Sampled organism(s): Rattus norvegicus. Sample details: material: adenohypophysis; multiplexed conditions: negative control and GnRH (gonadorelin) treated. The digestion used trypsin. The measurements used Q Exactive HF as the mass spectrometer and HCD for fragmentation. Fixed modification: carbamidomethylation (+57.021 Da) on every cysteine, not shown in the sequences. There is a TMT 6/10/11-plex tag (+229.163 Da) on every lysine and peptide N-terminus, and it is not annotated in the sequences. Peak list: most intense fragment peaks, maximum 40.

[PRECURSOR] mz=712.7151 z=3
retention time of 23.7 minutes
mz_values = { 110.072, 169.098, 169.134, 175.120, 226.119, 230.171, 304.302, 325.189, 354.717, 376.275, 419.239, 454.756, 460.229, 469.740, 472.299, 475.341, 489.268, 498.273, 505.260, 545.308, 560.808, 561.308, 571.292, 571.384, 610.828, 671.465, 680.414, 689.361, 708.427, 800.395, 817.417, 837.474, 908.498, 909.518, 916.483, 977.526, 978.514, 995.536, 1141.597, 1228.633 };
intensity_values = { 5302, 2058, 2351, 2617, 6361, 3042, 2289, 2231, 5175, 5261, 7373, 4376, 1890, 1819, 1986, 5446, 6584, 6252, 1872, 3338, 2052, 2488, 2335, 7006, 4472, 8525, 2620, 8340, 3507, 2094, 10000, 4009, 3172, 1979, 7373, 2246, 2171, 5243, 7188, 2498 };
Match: ELVHEASPQVQGSPSSVR (0.99)
Mods: only the fixed ones | Chemical formula: C88[13C]4H151N26[15N]O31 | Calculated mass: 2135.1174 Da | Error: +2.8 ppm
Peak identities:
110.072 → imm. H
175.120 → y1
226.119 → internal-PQ
230.171 → tag ion
325.189 → internal-PQV
354.717 → b4++
419.239 → b5++
454.756 → b6++
472.299 → b2
489.268 → b7-H2O++
498.273 → b7++
545.308 → y5
610.828 → b9++
689.361 → y7
708.427 → b4
800.395 → y8-NH3
817.417 → y8
837.474 → b5
908.498 → b6
916.483 → y9
977.526 → b7-H2O
995.536 → b7
1141.597 → y11
1228.633 → y12